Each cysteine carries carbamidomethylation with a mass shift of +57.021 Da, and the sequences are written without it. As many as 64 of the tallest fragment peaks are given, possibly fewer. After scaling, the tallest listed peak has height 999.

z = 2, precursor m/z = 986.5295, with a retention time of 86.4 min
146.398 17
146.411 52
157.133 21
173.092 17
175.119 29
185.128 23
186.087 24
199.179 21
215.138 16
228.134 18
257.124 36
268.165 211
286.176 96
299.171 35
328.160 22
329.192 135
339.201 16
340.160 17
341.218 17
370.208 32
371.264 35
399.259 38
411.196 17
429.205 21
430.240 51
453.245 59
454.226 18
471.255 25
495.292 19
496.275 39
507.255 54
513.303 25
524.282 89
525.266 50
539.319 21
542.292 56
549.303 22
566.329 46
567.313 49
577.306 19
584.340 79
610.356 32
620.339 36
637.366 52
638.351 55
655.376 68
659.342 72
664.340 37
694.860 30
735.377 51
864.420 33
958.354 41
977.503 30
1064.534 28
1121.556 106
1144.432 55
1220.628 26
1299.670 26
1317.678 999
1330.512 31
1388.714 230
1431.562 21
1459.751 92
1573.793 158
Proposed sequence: ATLINAAPVGSLEASFTPGR
Posterior probability: 0.99
PTMs: none
Protein match: Lipoxygenase (AXG93_4776s1140, A0A176VTJ9)
Residues: 658-677
Taxon: Marchantia polymorpha
Order taken from the database: A1-T2, P18-G19
Fragment matches: 175.119 y1+, 329.192 y3+, 430.240 y4+, 577.306 y5+, 664.340 y6+, 735.377 y7+, 864.420 y8+, 977.503 y9+, 1064.534 y10+, 1121.556 y11+, 1220.628 y12+, 1317.678 y13+, 659.342 y13++, 1388.714 y14+, 694.860 y14++, 1459.751 y15+, 1573.793 y16+, 173.092 b2+, 286.176 b3+, 399.259 b4+, 513.303 b5+, 584.340 b6+, 655.376 b7+, 1299.670 y13-H2O+, 268.165 b3-H2O+, 495.292 b5-H2O+, 496.275 b5-NH3+, 566.329 b6-H2O+, 567.313 b6-NH3+, 637.366 b7-H2O+, 638.351 b7-NH3+, 371.264 a4+, 186.087 int NA, 215.138 int TL, 228.134 int IN, 257.124 int NAA, 299.171 int INA, 339.201 int AAPV, 341.218 int LIN, 370.208 int INAA
Probably co-isolated: AILDETWWSDEEYCR (2+), giving 185.128 b2+, 958.354 y7+, 1144.432 y8+, 1330.512 y9+, 1431.562 y10+

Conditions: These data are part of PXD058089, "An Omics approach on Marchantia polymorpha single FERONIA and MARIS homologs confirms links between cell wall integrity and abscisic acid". Biological source: Marchantia polymorpha. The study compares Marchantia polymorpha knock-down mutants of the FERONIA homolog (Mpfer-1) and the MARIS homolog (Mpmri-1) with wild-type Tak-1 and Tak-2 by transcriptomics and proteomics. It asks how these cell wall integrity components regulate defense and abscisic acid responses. The sample: run type: fraction series; material: thallus with rhizoids; pooled conditions: Tak-1, Tak-2, Mpfer-1, Mpmri-1; extract: strong cation exchange fractionation; fraction: SCX fraction 7. The proteins underwent trypsin digestion. Spectra were recorded on Q Exactive Plus using HCD fragmentation.